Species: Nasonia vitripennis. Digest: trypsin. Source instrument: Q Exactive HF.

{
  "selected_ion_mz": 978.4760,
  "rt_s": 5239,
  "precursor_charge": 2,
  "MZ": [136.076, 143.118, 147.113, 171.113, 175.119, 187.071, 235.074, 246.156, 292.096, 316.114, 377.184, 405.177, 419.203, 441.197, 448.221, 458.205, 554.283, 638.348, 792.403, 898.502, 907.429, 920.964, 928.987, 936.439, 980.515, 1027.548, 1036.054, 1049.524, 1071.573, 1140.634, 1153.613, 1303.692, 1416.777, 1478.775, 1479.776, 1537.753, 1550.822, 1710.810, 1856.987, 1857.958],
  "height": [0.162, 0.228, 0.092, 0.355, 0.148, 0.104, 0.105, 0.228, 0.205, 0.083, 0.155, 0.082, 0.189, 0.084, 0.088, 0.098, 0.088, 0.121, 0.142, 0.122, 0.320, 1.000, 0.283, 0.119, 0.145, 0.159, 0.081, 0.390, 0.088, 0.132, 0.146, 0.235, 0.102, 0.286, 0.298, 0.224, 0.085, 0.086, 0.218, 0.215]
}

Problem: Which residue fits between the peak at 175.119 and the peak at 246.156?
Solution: Gap: 71.037 | Match: alanine (A) | Residue mass: 71.037

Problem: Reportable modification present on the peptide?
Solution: No reportable modification.

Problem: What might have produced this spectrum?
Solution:
1. DFRPLYDIPWMFEAR 99%

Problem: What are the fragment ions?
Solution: 136.08 -> imm Y, 175.12 -> y1, 246.16 -> y2, 419.20 -> b3, 792.40 -> b6, 907.43 -> b7, 920.96 -> y14^2, 936.44 -> y7, 1049.52 -> y8, 1537.75 -> y12, 1710.81 -> b13
Probable co-eluting peptide: SM[Oxidation]GLAPDLPEDLYYLIK, charge 2, m/z 977.50; its peaks: 147.11 -> y1, 235.07 -> b2, 292.10 -> b3, 405.18 -> b4, 1153.61 -> y9, 1478.78 -> y12